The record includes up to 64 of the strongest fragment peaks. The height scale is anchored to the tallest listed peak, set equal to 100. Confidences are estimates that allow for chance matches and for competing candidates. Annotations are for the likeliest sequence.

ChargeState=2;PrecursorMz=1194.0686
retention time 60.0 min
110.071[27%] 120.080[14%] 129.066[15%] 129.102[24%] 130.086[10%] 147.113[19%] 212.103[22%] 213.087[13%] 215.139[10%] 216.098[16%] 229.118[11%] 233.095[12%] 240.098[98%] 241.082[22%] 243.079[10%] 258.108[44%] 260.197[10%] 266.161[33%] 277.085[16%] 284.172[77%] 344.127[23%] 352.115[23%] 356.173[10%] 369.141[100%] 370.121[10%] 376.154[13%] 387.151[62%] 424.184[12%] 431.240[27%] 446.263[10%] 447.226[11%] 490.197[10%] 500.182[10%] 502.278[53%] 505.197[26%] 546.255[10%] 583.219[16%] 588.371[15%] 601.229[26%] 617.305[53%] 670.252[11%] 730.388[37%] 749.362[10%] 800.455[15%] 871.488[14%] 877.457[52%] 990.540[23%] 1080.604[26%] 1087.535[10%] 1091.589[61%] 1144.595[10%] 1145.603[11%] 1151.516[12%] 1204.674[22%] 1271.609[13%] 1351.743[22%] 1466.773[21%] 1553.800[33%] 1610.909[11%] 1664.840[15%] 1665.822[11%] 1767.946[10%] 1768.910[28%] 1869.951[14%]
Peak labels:
147.113  y1
284.172  y2
431.240  y3
502.278  y4
617.305  y5
730.388  y6
877.457  y7
990.540  y8
1091.589  y9
1204.674  y10
1351.743  y11
1466.773  y12
1553.800  y13
1869.951  y16
258.108  b2
387.151  b3
129.102  y1-H2O
130.086  y1-NH3
266.161  y2-H2O
1664.840  y14-NH3
240.098  b2-H2O
241.082  b2-NH3
369.141  b3-H2O
370.121  b3-NH3
500.182  b4-H2O
601.229  b5-H2O
215.139  IT internal
216.098  SQ internal
233.095  MT internal
356.173  AFH internal
447.226  FIDA internal
490.197  QEMT internal
110.071  H immonium
120.080  F immonium
Best match: EQEMTSQSDFITLFIDAFHK
Confidence: 0.99
Other contenders: -
Modifications: none
Formula: C107H159N25O35S
Precursor error: +3.2 ppm
Share of listed intensity explained: 71%
Precursor neutral mass: 2386.123 Da
Another precursor seems to contribute: DLM[Oxidation]EIFSDFTGLKAPDASGLLK (2+), giving b2 229.118, y2 260.197, b3 376.154, b4 505.197, y6 588.371, y8 800.455, y9 871.488

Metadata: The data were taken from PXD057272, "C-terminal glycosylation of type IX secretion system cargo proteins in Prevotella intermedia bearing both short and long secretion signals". Material from Prevotella intermedia ATCC 25611 = DSM 20706 was analysed. Sample details: strain: ATCC 25611; medium: brain-heart infusion and tryptic soy broth with hemin, vitamin K and cysteine; time: 24 h growth. The sample was digested using trypsin. Which instrument? Orbitrap Fusion Lumos.